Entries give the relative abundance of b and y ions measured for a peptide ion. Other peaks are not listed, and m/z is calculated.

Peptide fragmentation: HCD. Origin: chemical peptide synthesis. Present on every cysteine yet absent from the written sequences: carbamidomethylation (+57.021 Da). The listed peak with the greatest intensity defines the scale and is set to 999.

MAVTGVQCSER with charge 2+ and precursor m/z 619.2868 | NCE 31
[175.119, 120] y1 | [203.085, 679] b2 | [302.153, 200] b3 | [304.162, 20] y2 | [340.145, 20] y5++
[391.194, 60] y3 | [403.201, 50] b4 | [460.222, 50] b5 | [468.714, 110] y8++ | [518.248, 70] y9++
[551.224, 160] y4 | [559.291, 20] b6 | [679.283, 370] y5 | [778.351, 160] y6 | [835.373, 659] y7
[936.420, 999] y8 | [1035.489, 310] y9 | [1106.526, 110] y10

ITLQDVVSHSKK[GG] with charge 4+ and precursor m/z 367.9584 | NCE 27
[215.139, 380] b2 | [261.156, 210] y1 | [307.174, 589] y4++ | [328.223, 50] b3 | [350.690, 779] y5++
[389.251, 100] y2 | [400.225, 999] y6++ | [449.759, 160] y7++ | [456.282, 130] b4 | [476.283, 470] y3
[507.272, 210] y8++ | [571.309, 529] b5 | [613.342, 290] y4 | [700.374, 420] y5 | [799.442, 110] y6

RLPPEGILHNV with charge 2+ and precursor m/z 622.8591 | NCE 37
[118.086, 10] y1 | [232.129, 80] y2 | [270.192, 120] b2 | [297.174, 20] b5++ | [325.685, 50] b6++
[367.245, 10] b3 | [369.188, 190] y3 | [382.227, 20] b7++ | [482.272, 20] y4 | [488.267, 10] y9++
[507.298, 130] b9++ | [564.320, 40] b10++ | [593.341, 120] b5 | [650.362, 460] b6 | [763.446, 629] b7
[876.530, 999] b8 | [878.473, 20] y8 | [975.526, 30] y9 | [1013.589, 90] b9

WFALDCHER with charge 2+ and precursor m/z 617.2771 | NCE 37
[175.119, 310] y1 | [301.129, 40] y4++ | [304.162, 110] y2 | [334.155, 230] b2 | [358.643, 40] y5++
[405.192, 120] b3 | [415.185, 70] y6++ | [441.220, 110] y3 | [450.703, 50] y7++ | [524.237, 30] y8++
[601.251, 709] y4 | [716.278, 430] y5 | [829.362, 400] y6 | [900.399, 999] y7 | [1047.468, 370] y8

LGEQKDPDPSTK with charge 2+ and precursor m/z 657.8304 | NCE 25
[147.113, 20] y1 | [171.113, 10] b2 | [248.160, 40] y2 | [300.155, 30] b3 | [335.193, 10] y3
[428.214, 70] b4 | [432.245, 999] y4 | [508.256, 40] y9++ | [556.309, 50] b5 | [572.778, 40] y10++
[601.288, 90] y11++ | [644.325, 380] y6 | [671.336, 390] b6 | [759.352, 90] y7 | [883.416, 629] b8
[887.447, 50] y8 | [1015.505, 10] y9 | [1067.500, 20] b10 | [1168.548, 10] b11

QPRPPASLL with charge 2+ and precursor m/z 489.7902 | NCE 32
[132.102, 851] y1 | [245.186, 462] y2 | [332.218, 19] y3 | [367.701, 55] b7++ | [382.220, 55] b3
[424.243, 351] b8++ | [597.361, 166] y6 | [647.362, 148] b6 | [734.394, 999] b7 | [753.462, 148] y7
[847.478, 351] b8 | [850.515, 166] y8

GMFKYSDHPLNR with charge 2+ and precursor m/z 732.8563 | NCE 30
[175.119, 120] y1 | [189.069, 110] b2 | [289.162, 40] y2 | [336.138, 60] b3 | [402.246, 40] y3
[419.712, 20] y7++ | [464.233, 50] b4 | [499.299, 480] y4 | [501.244, 100] y8++ | [565.291, 250] y9++
[627.296, 180] b5 | [636.358, 999] y5 | [638.825, 290] y10++ | [704.346, 40] y11++ | [714.328, 70] b6
[751.385, 120] y6 | [829.355, 150] b7 | [838.417, 500] y7 | [966.414, 130] b8 | [1001.480, 839] y8
[1129.575, 170] y9 | [1276.643, 50] y10 | [1290.594, 30] b11

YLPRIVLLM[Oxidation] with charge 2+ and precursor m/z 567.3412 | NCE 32
[166.053, 849] y1 | [277.155, 120] b2 | [279.137, 340] y2 | [371.734, 20] b6++ | [392.221, 50] y3
[429.267, 50] y7++ | [530.309, 40] b4 | [643.393, 50] b5 | [742.461, 240] b6 | [760.475, 20] y6
[855.545, 589] b7 | [857.528, 999] y7 | [968.629, 470] b8 | [970.612, 20] y8

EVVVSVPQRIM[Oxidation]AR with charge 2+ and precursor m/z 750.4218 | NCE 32
[175.119, 666] y1 | [229.118, 999] b2 | [328.187, 999] b3 | [685.900, 333] y12++

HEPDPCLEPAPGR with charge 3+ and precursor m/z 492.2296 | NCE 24
[165.100, 10] y3++ | [249.145, 200] y5++ | [267.109, 30] b2 | [288.624, 10] b5++ | [329.193, 100] y3
[368.640, 60] b6++ | [400.230, 40] y4 | [425.182, 50] b7++ | [479.188, 130] b4 | [489.703, 40] b8++
[497.283, 999] y5 | [498.750, 10] y9++ | [576.241, 40] b5 | [626.326, 130] y6 | [736.272, 330] b6
[739.410, 60] y7 | [849.356, 120] b7 | [978.399, 80] b8

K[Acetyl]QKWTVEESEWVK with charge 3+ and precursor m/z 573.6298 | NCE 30
[147.113, 210] y1 | [246.181, 170] y2 | [299.171, 290] b2 | [307.176, 60] b4++ | [324.671, 30] y5++
[357.700, 220] b5++ | [407.235, 60] b6++ | [427.266, 80] b3 | [432.261, 220] y3 | [471.756, 80] b7++
[536.277, 50] b8++ | [561.303, 90] y4 | [579.793, 20] b9++ | [613.346, 150] b4 | [648.335, 460] y5
[710.859, 80] y11++ | [714.393, 470] b5 | [777.378, 579] y6 | [813.462, 150] b6 | [906.420, 999] y7
[942.504, 50] b7 | [1005.489, 190] y8 | [1106.536, 40] y9 | [1287.622, 30] b10